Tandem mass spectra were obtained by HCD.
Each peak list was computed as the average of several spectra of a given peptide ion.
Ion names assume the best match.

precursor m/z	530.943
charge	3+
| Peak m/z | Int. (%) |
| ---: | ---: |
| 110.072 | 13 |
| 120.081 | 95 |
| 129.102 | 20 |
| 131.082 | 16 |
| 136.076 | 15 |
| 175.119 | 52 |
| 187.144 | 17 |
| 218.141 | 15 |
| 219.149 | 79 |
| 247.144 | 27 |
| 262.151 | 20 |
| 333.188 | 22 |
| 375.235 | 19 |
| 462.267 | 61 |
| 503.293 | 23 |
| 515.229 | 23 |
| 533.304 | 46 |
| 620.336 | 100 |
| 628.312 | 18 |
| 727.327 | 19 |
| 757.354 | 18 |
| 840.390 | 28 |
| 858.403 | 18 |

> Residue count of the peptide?
Residues: 15.

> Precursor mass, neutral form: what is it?
In daltons, 1589.807, from (m/z − 1.00728) × 3.

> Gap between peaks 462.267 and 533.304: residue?
With a residue mass of 71.037, alanine (A) matches the gap of 71.037.

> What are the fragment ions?
m/z 175.119: y1 +R
m/z 262.151: y2 +S
m/z 375.235: y3 +L
m/z 462.267: y4 +S
m/z 533.304: y5 +A
m/z 620.336: y6 +S
m/z 515.229: b5
m/z 628.312: b6 +I
m/z 757.354: b7 +E
m/z 858.403: b8 +T
m/z 840.390: b8-H2O

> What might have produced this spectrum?
IPSGC[+57.0215]IETLSASLSR
Confidence: secure, 99%

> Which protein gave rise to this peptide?
Uncharacterized HTH-type transcriptional regulator YdcI (ydcI, P77171), residues 226 to 240.

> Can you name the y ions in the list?
y1, y2, y3, y4, y5 and y6.

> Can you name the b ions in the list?
b5, b6, b7 and b8.